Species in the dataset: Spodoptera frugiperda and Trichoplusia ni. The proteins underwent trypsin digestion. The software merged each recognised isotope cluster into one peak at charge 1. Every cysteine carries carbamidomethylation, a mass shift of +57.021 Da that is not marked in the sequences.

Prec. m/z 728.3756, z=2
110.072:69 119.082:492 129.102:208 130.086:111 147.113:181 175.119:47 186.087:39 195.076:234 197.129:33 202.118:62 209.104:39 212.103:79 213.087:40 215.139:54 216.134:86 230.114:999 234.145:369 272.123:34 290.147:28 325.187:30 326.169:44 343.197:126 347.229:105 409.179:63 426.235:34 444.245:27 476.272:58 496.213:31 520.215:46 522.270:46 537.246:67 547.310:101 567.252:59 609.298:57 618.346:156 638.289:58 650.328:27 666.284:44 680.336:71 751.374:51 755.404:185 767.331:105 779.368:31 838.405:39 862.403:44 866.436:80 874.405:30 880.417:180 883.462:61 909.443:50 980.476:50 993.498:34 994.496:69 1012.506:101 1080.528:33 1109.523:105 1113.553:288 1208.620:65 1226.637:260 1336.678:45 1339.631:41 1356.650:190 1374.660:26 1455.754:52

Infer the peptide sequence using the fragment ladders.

Precursor m/z = 728.3756, charge = 2+, neutral mass = 1454.737 Da.

The y series goes from the C-terminus, and its starting value is water plus a proton (19.018):
y1 147.113: +128.095 = K
y2 234.145: +87.032 = S
y3 347.229: +113.084 = L/I
y4 476.272: +129.043 = E
y5 547.310: +71.038 = A
y6 618.346: +71.036 = A
y7 755.404: +137.058 = H
y8 883.462: +128.058 = Q
y9 1012.506: +129.044 = E
y10 1113.553: +101.047 = T
y11 1226.637: +113.084 = L/I
From the last y ion up to MH+: 229.11 = a gap that could be Q + T

Reading the b ions from the N-terminus, with a proton (1.007) as the start:
b2 230.114: +229.107 = a gap that could be Q + T
b3 343.197: +113.083 = L/I
b4 444.245: +101.048 = T
b? 838.405: +394.160 = unidentified residues
b? 909.443: +71.038 = A
b? 980.476: +71.033 = A
b? 1109.523: +129.047 = E
Last b ion to whole peptide (MH+, less water): 328.21 = unidentified residues

So far the sequence reads {229.107}LTEQHAAELSK, with masses in place of the unread parts. L is written for L/I.

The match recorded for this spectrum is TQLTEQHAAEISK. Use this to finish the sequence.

TQ accounts for the 229.107 gap (calc. 229.106).
Peptide mass: 1454.737 Da (calculated).

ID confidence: near certain
Fragment annotation: b2 (230.114), y2 (234.145), y10 (1113.553), y11 (1226.637), y1-H2O (129.102), y7 (755.404), y1 (147.113), y6 (618.346), b3 (343.197), y1-NH3 (130.086), b10 (1109.523), y3 (347.229), y5 (547.310), y9 (1012.506), y2-H2O (216.134), y8-NH3 (866.436), b2-H2O (212.103), imm(H) (110.072), y9-H2O (994.496), y11-H2O (1208.620), a2 (202.118), y8 (883.462), y4 (476.272), internal LT (215.139), b8 (909.443), b9 (980.476), y12-H2O (1336.678), b3-NH3 (326.169), b2-NH3 (213.087), internal HA (209.104), b7 (838.405), b4-H2O (426.235), internal AAE (272.123), internal LT-H2O (197.129), internal TEQH (496.213), b3-H2O (325.187), b4 (444.245)